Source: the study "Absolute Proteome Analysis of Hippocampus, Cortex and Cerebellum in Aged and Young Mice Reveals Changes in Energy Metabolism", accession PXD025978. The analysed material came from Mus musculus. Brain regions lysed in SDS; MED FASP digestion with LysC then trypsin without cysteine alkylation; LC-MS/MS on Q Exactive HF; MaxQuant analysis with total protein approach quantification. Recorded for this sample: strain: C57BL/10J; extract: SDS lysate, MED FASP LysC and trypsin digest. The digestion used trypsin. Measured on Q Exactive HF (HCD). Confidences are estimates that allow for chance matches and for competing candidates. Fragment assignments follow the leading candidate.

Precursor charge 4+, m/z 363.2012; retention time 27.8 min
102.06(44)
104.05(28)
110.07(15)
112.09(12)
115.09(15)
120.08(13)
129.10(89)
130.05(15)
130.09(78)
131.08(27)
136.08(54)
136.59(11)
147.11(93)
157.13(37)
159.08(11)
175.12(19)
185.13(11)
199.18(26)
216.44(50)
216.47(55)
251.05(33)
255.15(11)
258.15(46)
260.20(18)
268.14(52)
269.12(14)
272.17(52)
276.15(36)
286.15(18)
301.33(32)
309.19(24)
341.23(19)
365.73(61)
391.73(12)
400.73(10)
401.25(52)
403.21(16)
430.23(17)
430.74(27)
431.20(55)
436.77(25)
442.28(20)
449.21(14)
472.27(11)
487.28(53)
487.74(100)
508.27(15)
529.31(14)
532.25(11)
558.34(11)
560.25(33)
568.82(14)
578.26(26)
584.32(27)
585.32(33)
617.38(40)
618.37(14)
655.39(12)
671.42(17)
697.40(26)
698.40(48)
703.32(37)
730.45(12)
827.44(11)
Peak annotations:
147.11  y1+ +K
617.38  y5+
309.19  y5++
730.45  y6+ +I
365.73  y6++
401.25  y7++ +A
436.77  y8++ +A
286.15  b2+ +ER
449.21  b3+ +Y
578.26  b4+ +E
129.10  y1-H2O+
130.09  y1-NH3+
268.14  b2-H2O+
269.12  b2-NH3+
431.20  b3-H2O+
560.25  b4-H2O+
102.06  a1+
112.09  imm(R-NH3)
136.08  imm(Y)
Interpretation: ERYEAAIQRSVK, 0.99
Monoisotopic mass: 1448.7736 Da
Error: +1.5 ppm
Explained intensity: 41%
Bonds covered: 7 of 11
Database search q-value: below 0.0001
Taxon: Mus musculus
Residues whose order the peaks leave open: E1-R2, Q8-V11